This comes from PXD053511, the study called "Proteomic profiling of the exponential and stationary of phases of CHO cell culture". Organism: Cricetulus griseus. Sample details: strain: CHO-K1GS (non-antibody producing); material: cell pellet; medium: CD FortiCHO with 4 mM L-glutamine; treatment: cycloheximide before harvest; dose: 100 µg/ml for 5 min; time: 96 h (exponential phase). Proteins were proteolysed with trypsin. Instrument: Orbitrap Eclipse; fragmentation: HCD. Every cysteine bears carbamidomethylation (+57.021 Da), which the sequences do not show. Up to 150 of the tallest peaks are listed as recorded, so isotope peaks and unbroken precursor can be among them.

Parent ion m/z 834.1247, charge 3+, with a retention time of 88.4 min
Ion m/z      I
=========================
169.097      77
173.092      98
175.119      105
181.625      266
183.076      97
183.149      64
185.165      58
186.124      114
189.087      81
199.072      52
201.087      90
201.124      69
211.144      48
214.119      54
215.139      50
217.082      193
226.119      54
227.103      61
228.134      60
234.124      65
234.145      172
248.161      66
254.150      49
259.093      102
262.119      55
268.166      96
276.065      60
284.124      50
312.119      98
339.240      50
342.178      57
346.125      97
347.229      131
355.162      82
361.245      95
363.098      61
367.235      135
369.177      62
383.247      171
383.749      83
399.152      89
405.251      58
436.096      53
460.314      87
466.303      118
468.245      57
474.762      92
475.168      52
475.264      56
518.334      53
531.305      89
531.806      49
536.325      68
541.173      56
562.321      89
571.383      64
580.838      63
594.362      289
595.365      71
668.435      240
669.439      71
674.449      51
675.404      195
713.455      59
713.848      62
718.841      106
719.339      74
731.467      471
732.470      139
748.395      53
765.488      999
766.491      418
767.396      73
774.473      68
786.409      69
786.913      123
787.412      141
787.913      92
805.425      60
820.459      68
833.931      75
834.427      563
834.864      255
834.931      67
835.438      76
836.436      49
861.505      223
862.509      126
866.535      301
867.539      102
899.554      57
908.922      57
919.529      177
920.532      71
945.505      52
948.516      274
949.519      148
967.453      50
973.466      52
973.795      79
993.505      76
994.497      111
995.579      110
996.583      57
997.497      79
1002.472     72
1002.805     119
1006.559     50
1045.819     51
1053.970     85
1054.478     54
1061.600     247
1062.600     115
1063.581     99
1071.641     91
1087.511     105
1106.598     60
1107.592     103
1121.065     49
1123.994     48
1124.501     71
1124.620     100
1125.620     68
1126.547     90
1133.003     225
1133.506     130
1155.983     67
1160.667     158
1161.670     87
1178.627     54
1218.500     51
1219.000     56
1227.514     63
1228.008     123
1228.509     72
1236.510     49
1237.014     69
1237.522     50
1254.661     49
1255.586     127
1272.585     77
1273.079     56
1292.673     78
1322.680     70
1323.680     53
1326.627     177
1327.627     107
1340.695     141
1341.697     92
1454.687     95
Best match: APVVVQPEQIVSEEETPPPLLTK - 0.99
PTMs: none; Elemental formula: C113H186N26O37; Backbone bonds with an ion: 17 of 22; Observed mass: 2499.352 Da
Ion assignments:
* 169.097 = b2
* 248.161 = y2
* 268.166 = b3
* 339.240 = a4
* 346.125 = int. SEE
* 355.162 = int. QPE
* 361.245 = y3
* 367.235 = b4
* 383.247 = y7²⁺
* 383.749 = y7²⁺ isotope
* 405.251 = int. PPPL
* 466.303 = b5
* 468.245 = int. PEQI
* 475.168 = int. SEEE
* 518.334 = int. PPPLL
* 571.383 = y5
* 594.362 = b6
* 595.365 = b6 isotope
* 668.435 = y6
* 669.439 = y6 isotope
* 765.488 = y7
* 766.491 = y7 isotope
* 820.459 = b8
* 866.535 = y8
* 867.539 = y8 isotope
* 948.516 = b9
* 949.519 = b9 isotope
* 995.579 = y9
* 996.583 = y9 isotope
* 1061.600 = b10
* 1062.600 = b10 isotope
* 1107.592 = y10-NH3
* 1124.620 = y10
* 1125.620 = y10 isotope
* 1160.667 = b11
* 1161.670 = b11 isotope
* 1322.680 = y12-H2O
* 1323.680 = y12-H2O isotope
* 1340.695 = y12
* 1341.697 = y12 isotope
Apparently also in the isolation window: SEMTPEELQKREEEEFNTGPLSVLTQSVK, charge 4, m/z 834.67; its peaks: b2 217.082, y5 562.321, y6 675.404, y7 774.473, y8 861.505, y10 1071.641